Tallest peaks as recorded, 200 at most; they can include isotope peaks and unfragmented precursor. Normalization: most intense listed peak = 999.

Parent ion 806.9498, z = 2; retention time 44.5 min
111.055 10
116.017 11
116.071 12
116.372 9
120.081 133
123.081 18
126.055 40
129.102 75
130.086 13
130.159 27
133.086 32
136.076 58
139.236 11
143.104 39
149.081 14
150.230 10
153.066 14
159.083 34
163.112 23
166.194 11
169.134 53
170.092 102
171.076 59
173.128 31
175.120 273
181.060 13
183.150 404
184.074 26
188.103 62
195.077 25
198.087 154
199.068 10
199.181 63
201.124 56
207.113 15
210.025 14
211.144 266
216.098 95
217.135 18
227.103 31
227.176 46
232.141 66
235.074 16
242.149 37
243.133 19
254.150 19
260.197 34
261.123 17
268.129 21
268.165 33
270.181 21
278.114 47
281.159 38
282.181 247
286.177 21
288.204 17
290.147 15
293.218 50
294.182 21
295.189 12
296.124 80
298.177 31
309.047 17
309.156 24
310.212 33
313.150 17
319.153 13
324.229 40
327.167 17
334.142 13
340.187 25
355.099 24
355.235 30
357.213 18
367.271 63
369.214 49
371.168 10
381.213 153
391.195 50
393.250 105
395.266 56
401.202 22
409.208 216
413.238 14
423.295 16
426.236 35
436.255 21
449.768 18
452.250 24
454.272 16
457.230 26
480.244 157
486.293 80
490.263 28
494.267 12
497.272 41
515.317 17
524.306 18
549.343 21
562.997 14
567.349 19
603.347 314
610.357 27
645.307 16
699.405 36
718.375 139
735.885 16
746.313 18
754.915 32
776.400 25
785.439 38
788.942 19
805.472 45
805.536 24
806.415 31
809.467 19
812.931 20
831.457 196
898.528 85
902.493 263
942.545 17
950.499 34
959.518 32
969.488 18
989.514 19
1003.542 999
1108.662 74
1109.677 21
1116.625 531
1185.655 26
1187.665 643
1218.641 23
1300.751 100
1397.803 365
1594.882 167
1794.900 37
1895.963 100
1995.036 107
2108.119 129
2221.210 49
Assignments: 173.128 int VT-CO, 175.120 y1, 183.150 int PI-CO, 188.103 a2, 198.087 b2-H2O, 201.124 int VT, 211.144 int PI, 216.098 b2, 268.165 int AIT-H2O, 282.181 int PIA, 286.177 int AIT, 290.147 y2, 296.124 b3-NH3, 298.177 int SPI, 313.150 b3, 357.213 int AITA, 369.214 int SPIA, 391.195 y3, 395.266 int PIAI, 401.202 int TALD, 409.208 b4-NH3, 413.238 int ALDL, 426.236 b4, 480.244 b5-NH3, 490.263 y4, 497.272 b5, 567.349 int PIAITA, 603.347 y5, 610.357 b6, 699.405 y13^2, 718.375 y6, 831.457 y7, 902.493 y8, 1003.542 y9, 1116.625 y10, 1187.665 y11, 1300.751 y12, 1397.803 y13
Top candidate: QSPIAITALDLVTDR (confidence 0.99)
Elemental formula: C70H121N19O24
Share of listed intensity explained: 63%
Likely also present: VPIIVTGNDFSTLYAPLIRDGR [z=3] - 232.141 y2, 310.212 b3, 423.295 b4, 1895.963 y17, 1995.036 y18, 2108.119 y19, 2221.210 y20

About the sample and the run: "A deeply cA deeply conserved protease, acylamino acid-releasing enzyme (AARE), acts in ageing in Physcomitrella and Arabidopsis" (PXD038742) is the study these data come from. Recorded for this sample: organism: Physcomitrella patens. The proteins were cleaved with trypsin. What were the spectra measured on? Q Exactive.